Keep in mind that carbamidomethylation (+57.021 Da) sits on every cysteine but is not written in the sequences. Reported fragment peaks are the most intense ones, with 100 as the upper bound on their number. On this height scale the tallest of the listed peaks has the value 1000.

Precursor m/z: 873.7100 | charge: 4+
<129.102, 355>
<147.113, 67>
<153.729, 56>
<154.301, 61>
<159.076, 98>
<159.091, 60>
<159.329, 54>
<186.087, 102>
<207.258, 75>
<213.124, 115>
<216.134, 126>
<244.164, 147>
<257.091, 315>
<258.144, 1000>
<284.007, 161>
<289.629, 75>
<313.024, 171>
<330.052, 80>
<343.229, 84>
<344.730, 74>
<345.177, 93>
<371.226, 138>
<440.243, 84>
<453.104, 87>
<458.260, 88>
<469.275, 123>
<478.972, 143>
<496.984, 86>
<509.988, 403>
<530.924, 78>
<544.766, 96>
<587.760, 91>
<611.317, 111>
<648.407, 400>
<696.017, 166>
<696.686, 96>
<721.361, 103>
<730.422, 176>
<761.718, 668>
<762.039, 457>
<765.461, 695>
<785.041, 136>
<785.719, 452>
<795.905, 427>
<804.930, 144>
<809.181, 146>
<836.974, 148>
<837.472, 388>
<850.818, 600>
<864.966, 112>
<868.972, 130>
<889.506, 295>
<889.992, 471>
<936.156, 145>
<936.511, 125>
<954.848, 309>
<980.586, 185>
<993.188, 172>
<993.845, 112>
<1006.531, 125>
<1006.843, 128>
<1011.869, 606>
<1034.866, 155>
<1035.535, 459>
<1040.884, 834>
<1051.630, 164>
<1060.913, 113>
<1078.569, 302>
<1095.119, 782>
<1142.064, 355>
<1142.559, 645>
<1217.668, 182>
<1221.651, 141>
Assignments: {"147.113": "y1", "244.164": "y2", "469.275": "y4", "765.461": "y7", "980.586": "y9", "1051.630": "y10", "889.506": "y17^2", "1095.119": "y21^2", "730.422": "y21^3", "1217.668": "y23^2", "954.848": "y28^3", "993.188": "y29^3", "159.076": "b2", "258.144": "b3", "371.226": "b4", "458.260": "b5", "1040.884": "b32^3", "129.102": "y1-H2O", "440.243": "b5-H2O", "159.091": "imm(W)"}
Match: TGVLSGN(+0.98)GGTNVNMPVSKPTSWAAIASKPAKPQPK
Est. probability: 70%
Lower-ranked matches: TGVLSGNGGTN(+0.98)VNMPVSKPTSWAAIASKPAKPQPK 15%
The site of the modification is ambiguous.
Source protein: YTH domain-containing family protein 1 (YTHDF1, Q9BYJ9) | Residues: 213-247 | Protein's organism: Homo sapiens | Neutral mass: 3490.811 Da

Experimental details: Species: Homo sapiens. Note that fragmentation was by HCD.